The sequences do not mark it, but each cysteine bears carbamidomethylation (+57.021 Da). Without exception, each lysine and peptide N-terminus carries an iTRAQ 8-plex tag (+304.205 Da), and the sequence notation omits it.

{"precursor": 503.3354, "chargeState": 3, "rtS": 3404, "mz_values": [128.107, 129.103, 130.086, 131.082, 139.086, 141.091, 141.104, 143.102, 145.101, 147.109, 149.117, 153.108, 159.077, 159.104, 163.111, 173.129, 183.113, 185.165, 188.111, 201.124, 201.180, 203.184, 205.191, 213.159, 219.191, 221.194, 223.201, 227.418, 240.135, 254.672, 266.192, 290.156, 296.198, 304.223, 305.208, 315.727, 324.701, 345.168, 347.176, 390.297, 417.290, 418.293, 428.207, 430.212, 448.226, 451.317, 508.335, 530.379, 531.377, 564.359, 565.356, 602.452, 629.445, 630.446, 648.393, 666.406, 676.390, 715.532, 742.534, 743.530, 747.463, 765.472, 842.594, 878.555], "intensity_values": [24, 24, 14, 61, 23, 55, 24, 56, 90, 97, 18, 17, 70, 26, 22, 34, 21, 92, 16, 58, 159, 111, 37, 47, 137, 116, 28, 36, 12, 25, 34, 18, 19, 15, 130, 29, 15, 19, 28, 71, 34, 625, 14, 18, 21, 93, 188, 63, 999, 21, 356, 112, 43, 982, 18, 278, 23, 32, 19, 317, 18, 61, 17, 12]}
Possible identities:
#1 LLVLVTGGK 0.99
PTMs: only the fixed ones
Calculated mass: 1506.9959 Da
Error: -7.6 ppm
Matched intensity: 73%
Cleavages seen: 8 of 8
Observed mass: 1506.984 Da
Residues the ladder does not order: none
Peaks accounted for: int. TG-CO = 131.082, int. TG = 159.077, int. LV-CO = 185.165, int. LV = 213.159, y2^2 = 254.672, intact tag = 305.208, y4-H2O^2 = 324.701, a1 = 390.297, b1 = 418.293, y1 = 451.317, y2 = 508.335, b2 = 531.377, y3 = 565.356, a3 = 602.452, b3 = 630.446, y4-H2O = 648.393, y4 = 666.406, a4 = 715.532, b4 = 743.530, y5-H2O = 747.463, y5 = 765.472, b5 = 842.594, y6 = 878.555

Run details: Organism(s): Capra hircus. Experimental condition: strain: Anhui white goat; material: ovary; itraq mix: prepubertal and pubertal ovaries. Protein digestion was performed with trypsin. The data come from Q Exactive HF.